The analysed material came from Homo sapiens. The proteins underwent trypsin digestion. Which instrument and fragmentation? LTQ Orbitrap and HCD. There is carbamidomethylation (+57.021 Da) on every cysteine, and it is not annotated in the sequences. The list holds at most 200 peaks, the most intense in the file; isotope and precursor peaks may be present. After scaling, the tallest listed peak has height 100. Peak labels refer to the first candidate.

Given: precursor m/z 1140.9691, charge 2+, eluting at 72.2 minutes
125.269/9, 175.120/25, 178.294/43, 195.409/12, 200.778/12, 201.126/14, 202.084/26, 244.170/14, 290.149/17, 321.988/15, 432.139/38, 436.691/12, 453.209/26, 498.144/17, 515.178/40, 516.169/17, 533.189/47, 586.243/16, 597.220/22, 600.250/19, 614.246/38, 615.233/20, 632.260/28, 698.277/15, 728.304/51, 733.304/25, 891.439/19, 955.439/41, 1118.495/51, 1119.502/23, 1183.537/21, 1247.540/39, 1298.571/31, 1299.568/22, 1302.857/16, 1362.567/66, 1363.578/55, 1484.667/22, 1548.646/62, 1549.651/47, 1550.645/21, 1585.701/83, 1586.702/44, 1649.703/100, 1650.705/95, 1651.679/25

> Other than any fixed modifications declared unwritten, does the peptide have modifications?
Yes, specifically oxidation on M15.

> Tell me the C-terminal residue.
The residue is arginine (R).

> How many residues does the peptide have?
Peptide length = 18 residues.

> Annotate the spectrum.
175.120 y1 +R, 290.149 y2 +D, 453.209 y3 +Y, 600.250 y4 +M[Oxidation], 728.304 y5 +Q, 955.439 y7 +NI, 1118.495 y8 +Y, 1247.540 y9 +E, 1362.567 y10 +D, 1548.646 y11 +W, 1649.703 y12 +T, 202.084 b2 +NS, 432.139 b4 +DD, 533.189 b5 +T, 632.260 b6 +V, 733.304 b7 +T, 891.439 y7-CH4SO, 1183.537 y9-CH4SO, 1298.571 y10-CH4SO, 1585.701 y12-CH4SO, 515.178 b5-H2O, 516.169 b5-NH3, 614.246 b6-H2O, 615.233 b6-NH3, 201.126 internal-TV, 1119.502 y8 isotope, 1299.568 y10-CH4SO isotope, 1363.578 y10 isotope, 1549.651 y11 isotope, 1550.645 y11 2nd isotope, 1586.702 y12-CH4SO isotope, 1650.705 y12 isotope

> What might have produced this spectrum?
NSDDTVTWDEYNIQM[Oxidation]YDR (near certain)

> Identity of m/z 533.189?
At m/z 533.189: b5, corresponding to the first 5 residues (NSDDT), charge 1+.